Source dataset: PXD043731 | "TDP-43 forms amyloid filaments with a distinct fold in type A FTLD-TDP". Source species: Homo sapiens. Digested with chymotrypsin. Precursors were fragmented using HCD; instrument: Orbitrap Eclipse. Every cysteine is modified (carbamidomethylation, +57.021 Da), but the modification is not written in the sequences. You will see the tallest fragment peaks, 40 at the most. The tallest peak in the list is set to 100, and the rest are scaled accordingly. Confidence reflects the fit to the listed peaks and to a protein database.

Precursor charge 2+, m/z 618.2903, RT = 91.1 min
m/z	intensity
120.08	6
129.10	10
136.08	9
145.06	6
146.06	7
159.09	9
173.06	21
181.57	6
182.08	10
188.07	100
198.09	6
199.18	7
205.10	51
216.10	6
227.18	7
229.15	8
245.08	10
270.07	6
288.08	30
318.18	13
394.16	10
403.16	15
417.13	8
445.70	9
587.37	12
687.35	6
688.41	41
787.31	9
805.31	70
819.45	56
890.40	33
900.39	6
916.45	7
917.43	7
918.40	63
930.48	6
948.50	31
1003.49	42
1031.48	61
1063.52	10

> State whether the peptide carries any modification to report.
No modification to report.

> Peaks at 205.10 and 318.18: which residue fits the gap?
Gap 113.08: leucine or isoleucine (L/I), residue mass 113.08.

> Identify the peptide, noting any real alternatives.
DGDEMTRIIW
Est. probability: 99%
Other contenders: none in contention

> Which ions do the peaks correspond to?
805.31 is b7+ | 918.40 is b8+ | 1031.48 is b9+ | 819.45 is y6+ | 205.10 is y1+ | 1003.49 is a9+ | 688.41 is y5+ | 890.40 is a8+ | 948.50 is y7+ | 288.08 is b3+ | 173.06 is b2+ | 403.16 is b7++ | 318.18 is y2+ | 587.37 is y4+ | 245.08 is internal DE | 394.16 is b7-H2O++ | 1063.52 is y8+ | 787.31 is b7-H2O+ | 159.09 is immonium W | 417.13 is b4+ | 199.18 is internal II-CO | 227.18 is internal II | 900.39 is b8-H2O+ | 930.48 is y7-H2O+ | 270.07 is b3-H2O+ | 145.06 is a2+